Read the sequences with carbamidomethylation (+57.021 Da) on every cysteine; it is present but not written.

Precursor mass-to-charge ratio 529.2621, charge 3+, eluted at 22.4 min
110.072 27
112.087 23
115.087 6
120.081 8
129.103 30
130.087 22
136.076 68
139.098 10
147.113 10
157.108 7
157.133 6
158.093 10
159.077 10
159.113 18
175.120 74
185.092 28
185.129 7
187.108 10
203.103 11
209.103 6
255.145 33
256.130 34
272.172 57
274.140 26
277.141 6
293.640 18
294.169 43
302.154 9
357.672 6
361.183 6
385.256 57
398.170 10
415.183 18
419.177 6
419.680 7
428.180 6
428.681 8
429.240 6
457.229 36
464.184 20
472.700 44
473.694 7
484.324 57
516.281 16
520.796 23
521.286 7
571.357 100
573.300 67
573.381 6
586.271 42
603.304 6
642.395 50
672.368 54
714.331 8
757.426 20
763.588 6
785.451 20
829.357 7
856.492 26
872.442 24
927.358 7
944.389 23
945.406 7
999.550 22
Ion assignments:
m/z 571.357: y5
m/z 175.120: y1
m/z 136.076: immonium Y
m/z 484.324: y4
m/z 272.172: y2
m/z 385.256: y3
m/z 642.395: y6
m/z 472.700: b7++
m/z 294.169: b2
m/z 586.271: b4
m/z 457.229: b3
m/z 255.145: y2-NH3
m/z 110.072: immonium H
m/z 872.442: y8
m/z 112.087: immonium R-NH3
m/z 944.389: b7
m/z 464.184: b7-NH3++
m/z 757.426: y7
m/z 159.113: int(SV-CO)
m/z 415.183: b6++
m/z 293.640: b4++
m/z 158.093: y1-NH3
m/z 187.108: int(SV)
m/z 159.077: int(AS)
m/z 714.331: b5
m/z 927.358: b7-NH3
m/z 157.108: y1-H2O
m/z 829.357: b6
m/z 429.240: a3
m/z 357.672: b5++
m/z 277.141: b2-NH3
Potential peptides:
  RHYEQDDASVLPR (99%)
Modified residues: none
Calculated mass: 1584.7645 Da
Mass error: +0.0 ppm
Backbone bonds with an ion: 11 of 12
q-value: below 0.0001
Source protein: Dihydroxy-acid dehydratase (ilvD, A1B673)
Position in protein: 246-258
Organism: Paracoccus denitrificans
Precursor neutral mass: 1584.764 Da
Residues the ladder does not order: R1-H2
Further peaks fit a co-eluting peptide: TTALVGPSGAGK, 2+, precursor 529.80. Ions: y1 147.113, b2 203.103, b3 274.140, y6 516.281, y7 573.300, y8 672.368, y9 785.451, y10 856.492

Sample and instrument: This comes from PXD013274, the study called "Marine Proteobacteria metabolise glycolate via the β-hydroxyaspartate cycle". The biological material was derived from Paracoccus denitrificans PD1222. The sample: strain: PD1222; material: cells; time: mid-exponential phase; extract: SDS lysate, tryptic peptides (SP3). enzyme=trypsin. The peptides were measured on Q Exactive.